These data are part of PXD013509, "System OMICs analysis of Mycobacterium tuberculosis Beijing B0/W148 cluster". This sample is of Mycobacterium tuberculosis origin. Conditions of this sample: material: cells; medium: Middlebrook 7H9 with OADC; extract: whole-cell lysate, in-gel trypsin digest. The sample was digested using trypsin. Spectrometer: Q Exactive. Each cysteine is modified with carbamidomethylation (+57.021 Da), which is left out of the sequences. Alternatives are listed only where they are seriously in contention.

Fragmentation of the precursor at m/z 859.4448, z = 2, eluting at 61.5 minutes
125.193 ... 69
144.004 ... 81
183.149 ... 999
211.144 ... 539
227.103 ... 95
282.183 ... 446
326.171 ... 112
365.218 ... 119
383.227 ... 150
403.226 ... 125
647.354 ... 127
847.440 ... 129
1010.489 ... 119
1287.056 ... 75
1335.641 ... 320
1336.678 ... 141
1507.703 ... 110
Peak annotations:
- y4, 403.226
- y6, 647.354
- y8, 847.440
- y9, 1010.489
- y12, 1335.641
- b2, 211.144
- b3, 282.183
- b4, 383.227
- b4-H2O, 365.218
- a2, 183.149
- internal PE, 227.103
- internal PEV, 326.171
Top hit: PIATPEVYAEMLGQAK
Assignment confidence: 0.90
Not ruled out: none
Molecular formula: C77H124N18O24S | Calculated mass: 1716.8757 Da | Precursor error: -0.4 ppm | Share of listed intensity explained: 87% | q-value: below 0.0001 | Order not fixed by the main ion series: P1-I2, P5-V7, A9-E10, M11-L12, G13-K16